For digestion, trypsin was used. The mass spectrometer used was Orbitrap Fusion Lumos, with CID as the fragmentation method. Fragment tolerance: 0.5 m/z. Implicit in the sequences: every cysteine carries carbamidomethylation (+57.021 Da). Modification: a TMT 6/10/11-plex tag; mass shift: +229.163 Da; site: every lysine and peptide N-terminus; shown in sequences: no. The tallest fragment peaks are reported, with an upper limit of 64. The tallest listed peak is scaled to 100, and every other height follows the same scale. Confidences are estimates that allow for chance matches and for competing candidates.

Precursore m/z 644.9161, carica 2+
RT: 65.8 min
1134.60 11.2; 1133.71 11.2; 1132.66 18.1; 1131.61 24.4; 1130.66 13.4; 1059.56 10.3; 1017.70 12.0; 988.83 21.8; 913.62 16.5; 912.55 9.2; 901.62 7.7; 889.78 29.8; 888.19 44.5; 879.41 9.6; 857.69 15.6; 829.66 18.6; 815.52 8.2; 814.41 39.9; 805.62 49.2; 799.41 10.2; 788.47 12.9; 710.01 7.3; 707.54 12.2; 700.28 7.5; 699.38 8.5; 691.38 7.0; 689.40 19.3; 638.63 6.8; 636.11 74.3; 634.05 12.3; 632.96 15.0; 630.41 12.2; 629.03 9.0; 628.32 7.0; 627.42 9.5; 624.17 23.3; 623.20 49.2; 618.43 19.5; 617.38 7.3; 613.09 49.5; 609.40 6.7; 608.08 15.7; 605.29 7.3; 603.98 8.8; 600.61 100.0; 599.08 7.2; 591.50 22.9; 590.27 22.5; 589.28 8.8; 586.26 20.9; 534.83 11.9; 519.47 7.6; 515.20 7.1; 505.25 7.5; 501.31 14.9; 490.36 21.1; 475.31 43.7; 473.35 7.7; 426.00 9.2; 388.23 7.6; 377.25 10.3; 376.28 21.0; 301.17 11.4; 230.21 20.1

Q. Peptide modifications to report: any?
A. No, none to report.

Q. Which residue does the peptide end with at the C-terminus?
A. Lysine (K)

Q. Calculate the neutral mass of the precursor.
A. The value is 1287.818 Da, the product of (m/z − 1.00728) and 2.

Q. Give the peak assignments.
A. y1 376.28, y2 475.31, y3 590.27, y4 689.40, y5 788.47, y6 901.62, b2 388.23, b3 501.31, b5 699.38, b6 814.41, b7 913.62, a3 473.35, precursor-H2O^2+ 636.11, b6 13C 815.52

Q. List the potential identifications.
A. SALVVDVK
Estimated probability: 98%

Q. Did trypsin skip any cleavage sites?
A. None.

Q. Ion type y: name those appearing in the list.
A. y1, y2, y3, y4, y5 and y6.

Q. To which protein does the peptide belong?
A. Thymidine phosphorylase (TYMP, P19971), residues 228 to 235.